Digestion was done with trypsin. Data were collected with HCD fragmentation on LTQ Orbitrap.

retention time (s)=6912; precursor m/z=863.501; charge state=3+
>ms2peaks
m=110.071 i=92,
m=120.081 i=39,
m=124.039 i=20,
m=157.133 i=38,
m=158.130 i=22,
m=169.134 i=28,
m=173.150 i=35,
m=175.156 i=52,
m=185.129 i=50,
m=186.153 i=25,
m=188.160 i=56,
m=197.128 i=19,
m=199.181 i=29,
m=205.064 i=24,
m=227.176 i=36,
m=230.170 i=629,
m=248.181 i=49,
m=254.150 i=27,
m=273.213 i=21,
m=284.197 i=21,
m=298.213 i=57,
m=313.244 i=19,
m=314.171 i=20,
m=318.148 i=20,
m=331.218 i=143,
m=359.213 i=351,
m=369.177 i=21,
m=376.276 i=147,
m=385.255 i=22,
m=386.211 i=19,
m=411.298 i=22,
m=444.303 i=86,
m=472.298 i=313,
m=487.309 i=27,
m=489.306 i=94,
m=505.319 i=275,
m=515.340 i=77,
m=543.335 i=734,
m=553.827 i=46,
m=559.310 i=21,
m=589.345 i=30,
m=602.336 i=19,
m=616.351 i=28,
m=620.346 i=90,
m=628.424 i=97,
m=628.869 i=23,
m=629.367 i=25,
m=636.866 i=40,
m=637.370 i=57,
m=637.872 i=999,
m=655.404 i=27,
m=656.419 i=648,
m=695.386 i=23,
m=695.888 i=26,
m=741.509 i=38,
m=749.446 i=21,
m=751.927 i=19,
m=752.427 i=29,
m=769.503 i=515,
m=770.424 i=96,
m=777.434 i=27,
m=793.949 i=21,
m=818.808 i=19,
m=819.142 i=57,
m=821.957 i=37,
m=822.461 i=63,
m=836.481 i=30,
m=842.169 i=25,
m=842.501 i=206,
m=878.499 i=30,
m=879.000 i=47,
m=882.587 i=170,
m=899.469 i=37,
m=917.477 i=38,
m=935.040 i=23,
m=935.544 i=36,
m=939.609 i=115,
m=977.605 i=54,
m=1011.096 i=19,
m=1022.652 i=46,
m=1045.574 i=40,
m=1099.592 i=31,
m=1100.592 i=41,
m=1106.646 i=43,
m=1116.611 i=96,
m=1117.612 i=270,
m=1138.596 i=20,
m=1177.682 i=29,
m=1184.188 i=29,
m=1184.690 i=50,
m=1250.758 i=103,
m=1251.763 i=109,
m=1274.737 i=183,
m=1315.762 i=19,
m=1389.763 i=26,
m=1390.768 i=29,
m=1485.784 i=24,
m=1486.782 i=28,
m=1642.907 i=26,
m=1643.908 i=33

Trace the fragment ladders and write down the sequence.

The precursor at m/z 863.501 with charge 3+ has a neutral mass of 2587.481 Da.

y-ion series, C-terminus onward, starting at 19.018 (water plus a proton):
y1 376.276: +357.258 = K(+229.16)
y2 505.319: +129.043 = E
y3 620.346: +115.027 = D
y4 977.605: +357.259 = K(+229.16)
y5 1106.646: +129.041 = E
y6 1177.682: +71.036 = A
y7 1274.737: +97.055 = P
y8 1389.763: +115.026 = D
Step from the final y ion to the whole peptide (MH+): 1198.73 = an open gap

b series (read from the N-terminus; start 1.007, a proton):
b1 359.213: +358.206 = E with the terminal +229.16
b2 472.298: +113.085 = L/I
b3 543.335: +71.037 = A
b4 656.419: +113.084 = L/I
b5 769.503: +113.084 = L/I
b6 882.587: +113.084 = L/I
b7 939.609: +57.022 = G

Joining the ladders at b 939.609 and y 1389.763: 260.12 = perhaps L/I + M(+15.99), or P + Y (order unknown)

That gives (tmt)-ELALLLG<gap 260.12>DPAEK(tmt)DEK(tmt); these steps do not settle the rest. Read L as L or I.

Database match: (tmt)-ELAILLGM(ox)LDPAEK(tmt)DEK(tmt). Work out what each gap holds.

- M(ox)L: calculated 260.119, observed 260.12
The peptide's calculated mass is 2587.475 Da.

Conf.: 99%
Marked peaks: {"637.872": "y7 2+", "543.335": "b3", "656.419": "b4", "230.170": "tag ion", "769.503": "b5", "359.213": "b1", "472.298": "b2", "505.319": "y2", "1274.737": "y7", "882.587": "b6", "376.276": "y1", "331.218": "a1", "939.609": "b7", "1251.763": "b10-CH4SO isotope", "1250.758": "b10-CH4SO", "628.424": "a4", "770.424": "internal PAEK(tmt)D", "489.306": "y4 2+", "620.346": "y3", "444.303": "a2", "515.340": "a3", "298.213": "internal LAI", "977.605": "y4", "185.129": "internal LA", "1022.652": "b8-CH4SO", "553.827": "y5 2+", "1106.646": "y5", "741.509": "a5", "157.133": "internal LA-CO", "899.469": "internal PAEK(tmt)DE", "227.176": "internal IL", "1643.908": "y11-CH4SO isotope", "589.345": "y6 2+", "1390.768": "y8 isotope", "752.427": "y9 2+ isotope", "1177.682": "y6", "199.181": "internal IL-CO", "487.309": "y2-H2O", "1642.907": "y11-CH4SO", "695.888": "y8 2+ isotope", "1389.763": "y8", "629.367": "y7-H2O 2+ isotope", "842.169": "precursor-CH4SO 3+", "205.064": "internal GM(ox)", "695.386": "y8 2+", "628.869": "y7-H2O 2+", "411.298": "internal LAIL", "284.197": "internal LLG", "318.148": "internal LGM(ox)", "751.927": "y9 2+", "602.336": "y3-H2O"}